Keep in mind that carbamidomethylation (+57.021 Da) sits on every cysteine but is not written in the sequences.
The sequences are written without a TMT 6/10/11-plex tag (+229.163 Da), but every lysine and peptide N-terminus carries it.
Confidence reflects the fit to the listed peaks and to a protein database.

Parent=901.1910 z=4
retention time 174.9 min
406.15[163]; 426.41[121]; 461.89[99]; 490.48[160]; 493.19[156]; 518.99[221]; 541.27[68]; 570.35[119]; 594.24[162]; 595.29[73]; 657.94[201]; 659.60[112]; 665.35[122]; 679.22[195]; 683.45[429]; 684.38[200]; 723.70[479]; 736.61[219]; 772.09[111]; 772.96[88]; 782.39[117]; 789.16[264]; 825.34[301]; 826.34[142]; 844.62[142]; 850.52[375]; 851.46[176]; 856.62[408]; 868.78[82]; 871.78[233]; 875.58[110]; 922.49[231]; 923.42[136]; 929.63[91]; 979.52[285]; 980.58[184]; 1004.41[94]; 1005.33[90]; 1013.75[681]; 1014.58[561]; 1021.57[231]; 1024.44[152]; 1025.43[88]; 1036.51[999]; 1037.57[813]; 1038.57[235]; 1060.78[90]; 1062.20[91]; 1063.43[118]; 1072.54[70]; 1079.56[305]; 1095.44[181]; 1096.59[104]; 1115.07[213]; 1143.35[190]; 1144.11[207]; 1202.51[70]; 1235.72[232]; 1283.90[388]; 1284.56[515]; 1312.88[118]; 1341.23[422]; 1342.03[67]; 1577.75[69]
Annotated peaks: y4 406.15, y5 +S 493.19, y6 +T 594.24, y8 +CA 825.34, y10 +QA 1024.44, y11 +A 1095.44, y19++ 1013.75, y22++ +GAM 1143.35, y25++ +PPS 1283.90, b4 570.35, b5 +L 683.45, b7++ +PA 426.41, b8 +A 922.49, b8++ 461.89, b9 +G 979.52, b10 +G 1036.51, y19-H2O++ 1004.41, a12 1202.51, y7 or b5-H2O 665.35, y6 isotope 595.29, b5 isotope 684.38, y8 isotope 826.34, b8 isotope 923.42, b9 isotope 980.58, y10 isotope 1025.43, b10 isotope 1037.57, y11 isotope 1096.59
Possible identities:
1. APGDLPAAGGPPSGAMPFYNPAQLAQACATSGSSR [0.90]
PTMs: only the fixed ones
Mass error: +1.6 ppm
Share of listed intensity explained: 47%
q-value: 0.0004
Protein: Protein transport protein Sec16A (SEC16A, O15027)
Neutral mass: 3600.735 Da

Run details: Organism: Homo sapiens. Sample details: run type: fraction series; strain: Jurkat; material: cells; health: T-cell acute lymphoblastic leukemia cell line; time: 4 hours; tmt channels: vehicle (DMSO) x3, ALV1 1 µM, ALV2 1 µM; fraction: 2. Digested with trypsin. Fragmentation: CID; instrument: Orbitrap Fusion Lumos. The fragment scans are low resolution (about ±0.5 m/z).